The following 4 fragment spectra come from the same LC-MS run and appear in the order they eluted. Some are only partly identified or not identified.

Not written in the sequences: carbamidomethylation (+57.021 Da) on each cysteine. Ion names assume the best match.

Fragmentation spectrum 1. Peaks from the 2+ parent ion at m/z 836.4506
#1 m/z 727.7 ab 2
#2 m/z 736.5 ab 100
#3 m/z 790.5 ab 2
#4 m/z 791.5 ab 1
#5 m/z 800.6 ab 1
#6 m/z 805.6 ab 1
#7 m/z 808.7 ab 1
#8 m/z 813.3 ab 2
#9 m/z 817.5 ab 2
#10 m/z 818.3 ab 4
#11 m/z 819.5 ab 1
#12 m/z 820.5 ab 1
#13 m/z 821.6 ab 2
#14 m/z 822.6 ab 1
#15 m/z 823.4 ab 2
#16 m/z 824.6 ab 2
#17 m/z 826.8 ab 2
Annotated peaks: {"736.5": "y14²⁺"}
Rank 1: SIPPVTSSIQAQQSTK, 60%
Measured neutral mass: 1670.887 Da

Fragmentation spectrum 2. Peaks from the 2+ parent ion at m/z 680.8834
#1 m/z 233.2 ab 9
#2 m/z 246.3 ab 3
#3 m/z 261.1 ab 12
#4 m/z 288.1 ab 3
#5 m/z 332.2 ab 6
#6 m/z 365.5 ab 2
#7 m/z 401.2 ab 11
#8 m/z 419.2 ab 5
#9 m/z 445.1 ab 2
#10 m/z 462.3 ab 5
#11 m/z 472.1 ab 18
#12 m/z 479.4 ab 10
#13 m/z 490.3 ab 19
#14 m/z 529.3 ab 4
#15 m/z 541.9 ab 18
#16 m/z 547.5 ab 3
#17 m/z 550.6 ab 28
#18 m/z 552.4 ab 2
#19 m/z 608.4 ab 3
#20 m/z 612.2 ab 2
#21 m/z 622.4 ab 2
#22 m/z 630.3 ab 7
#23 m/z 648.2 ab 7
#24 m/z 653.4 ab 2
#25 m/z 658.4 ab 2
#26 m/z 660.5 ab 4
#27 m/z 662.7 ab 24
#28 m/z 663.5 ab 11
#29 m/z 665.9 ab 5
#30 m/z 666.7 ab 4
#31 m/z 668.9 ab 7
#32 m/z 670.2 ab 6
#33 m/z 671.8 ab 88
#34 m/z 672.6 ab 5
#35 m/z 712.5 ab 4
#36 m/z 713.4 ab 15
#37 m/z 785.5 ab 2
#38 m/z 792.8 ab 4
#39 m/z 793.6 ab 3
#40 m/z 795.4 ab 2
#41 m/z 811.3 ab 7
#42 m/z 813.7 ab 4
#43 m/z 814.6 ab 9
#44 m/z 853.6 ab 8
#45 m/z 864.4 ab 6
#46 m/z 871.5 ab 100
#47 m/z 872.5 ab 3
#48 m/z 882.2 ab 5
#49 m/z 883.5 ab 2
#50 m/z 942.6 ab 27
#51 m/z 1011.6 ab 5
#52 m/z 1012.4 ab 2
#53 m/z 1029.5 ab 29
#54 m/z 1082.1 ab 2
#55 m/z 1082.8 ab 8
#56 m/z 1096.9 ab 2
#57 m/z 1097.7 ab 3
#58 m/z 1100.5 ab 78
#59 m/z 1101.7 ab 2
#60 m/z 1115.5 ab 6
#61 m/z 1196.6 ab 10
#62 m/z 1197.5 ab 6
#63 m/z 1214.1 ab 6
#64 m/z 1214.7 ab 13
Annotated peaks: -
Rank 1: unknown
Measured neutral mass: 1359.752 Da

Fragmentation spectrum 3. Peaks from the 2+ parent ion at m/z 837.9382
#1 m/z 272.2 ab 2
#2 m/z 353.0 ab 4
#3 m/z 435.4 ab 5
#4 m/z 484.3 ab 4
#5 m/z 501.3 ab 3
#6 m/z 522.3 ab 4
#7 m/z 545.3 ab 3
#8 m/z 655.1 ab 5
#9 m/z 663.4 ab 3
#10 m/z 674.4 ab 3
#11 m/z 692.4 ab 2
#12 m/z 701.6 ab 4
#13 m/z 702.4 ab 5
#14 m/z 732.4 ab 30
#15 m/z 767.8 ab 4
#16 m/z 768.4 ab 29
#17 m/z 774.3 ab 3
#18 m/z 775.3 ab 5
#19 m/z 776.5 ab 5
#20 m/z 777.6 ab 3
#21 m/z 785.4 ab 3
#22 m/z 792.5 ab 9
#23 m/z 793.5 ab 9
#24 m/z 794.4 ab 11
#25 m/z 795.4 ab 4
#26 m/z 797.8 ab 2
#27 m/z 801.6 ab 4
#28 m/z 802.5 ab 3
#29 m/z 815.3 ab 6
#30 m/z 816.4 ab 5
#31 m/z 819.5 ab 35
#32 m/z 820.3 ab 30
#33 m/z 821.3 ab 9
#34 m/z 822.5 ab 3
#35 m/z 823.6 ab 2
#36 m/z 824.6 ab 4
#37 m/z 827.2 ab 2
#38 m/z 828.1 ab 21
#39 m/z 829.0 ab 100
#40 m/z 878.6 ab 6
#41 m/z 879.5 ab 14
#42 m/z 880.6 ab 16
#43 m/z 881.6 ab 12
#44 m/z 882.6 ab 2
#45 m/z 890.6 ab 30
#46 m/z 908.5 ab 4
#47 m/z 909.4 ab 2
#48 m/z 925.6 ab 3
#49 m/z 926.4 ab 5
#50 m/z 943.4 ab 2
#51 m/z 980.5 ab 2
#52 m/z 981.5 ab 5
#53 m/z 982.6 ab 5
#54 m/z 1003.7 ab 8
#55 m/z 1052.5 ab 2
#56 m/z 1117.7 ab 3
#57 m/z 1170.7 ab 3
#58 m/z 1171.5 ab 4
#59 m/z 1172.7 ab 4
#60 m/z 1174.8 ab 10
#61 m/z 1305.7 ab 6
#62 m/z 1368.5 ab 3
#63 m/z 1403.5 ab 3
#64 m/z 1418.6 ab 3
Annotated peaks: {"829.0": "precursor-H2O²⁺", "819.5": "y7", "890.6": "y8", "732.4": "y6", "768.4": "b7-NH3", "1174.8": "y11", "1003.7": "y9", "1305.7": "y12", "435.4": "y3", "484.3": "b4-NH3", "522.3": "y4", "925.6": "b9-H2O", "1117.7": "y10", "501.3": "b4", "785.4": "b7", "272.2": "y2", "943.4": "b9"}
Rank 1: QQLMGNIASPLSYPR, 99%
Modifications: none
Measured neutral mass: 1673.862 Da

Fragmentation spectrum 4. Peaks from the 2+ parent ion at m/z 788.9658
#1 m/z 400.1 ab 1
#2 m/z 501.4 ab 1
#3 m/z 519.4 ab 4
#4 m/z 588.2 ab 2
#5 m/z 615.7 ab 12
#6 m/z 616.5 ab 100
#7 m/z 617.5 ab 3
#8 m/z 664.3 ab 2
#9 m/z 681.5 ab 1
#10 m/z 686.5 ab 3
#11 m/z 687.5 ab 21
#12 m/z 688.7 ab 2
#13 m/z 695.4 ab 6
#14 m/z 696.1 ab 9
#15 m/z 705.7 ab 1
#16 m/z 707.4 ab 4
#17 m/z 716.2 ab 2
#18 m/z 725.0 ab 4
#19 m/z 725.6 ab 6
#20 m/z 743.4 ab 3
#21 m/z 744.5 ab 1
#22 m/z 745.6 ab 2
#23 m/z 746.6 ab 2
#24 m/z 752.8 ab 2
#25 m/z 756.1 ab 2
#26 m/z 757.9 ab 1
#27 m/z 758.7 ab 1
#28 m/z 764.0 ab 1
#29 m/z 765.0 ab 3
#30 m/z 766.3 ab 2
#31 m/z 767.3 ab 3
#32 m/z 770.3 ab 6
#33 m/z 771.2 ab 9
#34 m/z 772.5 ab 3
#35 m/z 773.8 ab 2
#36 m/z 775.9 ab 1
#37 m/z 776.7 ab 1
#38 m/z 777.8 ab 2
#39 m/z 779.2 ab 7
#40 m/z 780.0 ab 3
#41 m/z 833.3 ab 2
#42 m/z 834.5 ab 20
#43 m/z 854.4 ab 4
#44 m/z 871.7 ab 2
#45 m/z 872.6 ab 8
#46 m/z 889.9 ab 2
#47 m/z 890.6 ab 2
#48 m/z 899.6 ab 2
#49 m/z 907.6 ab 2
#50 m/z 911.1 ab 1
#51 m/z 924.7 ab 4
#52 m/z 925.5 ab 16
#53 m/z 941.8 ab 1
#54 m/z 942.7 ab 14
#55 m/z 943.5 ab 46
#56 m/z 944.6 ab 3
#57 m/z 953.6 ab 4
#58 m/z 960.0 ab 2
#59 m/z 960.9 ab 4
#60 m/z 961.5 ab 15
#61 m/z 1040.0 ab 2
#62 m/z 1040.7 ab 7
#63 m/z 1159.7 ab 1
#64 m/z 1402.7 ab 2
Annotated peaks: -
Rank 1: not identified
Measured neutral mass: 1575.917 Da

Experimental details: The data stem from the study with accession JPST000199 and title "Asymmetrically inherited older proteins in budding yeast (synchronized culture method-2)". Sample species: Saccharomyces cerevisiae. Recorded for this sample: run type: fraction series; material: daughter cells; time: one synchronized cell cycle from virgin G1 cells; fraction: 21. Proteins were proteolysed with trypsin. The instrument was LTQ Orbitrap. Fragment m/z values are accurate only to about 0.5.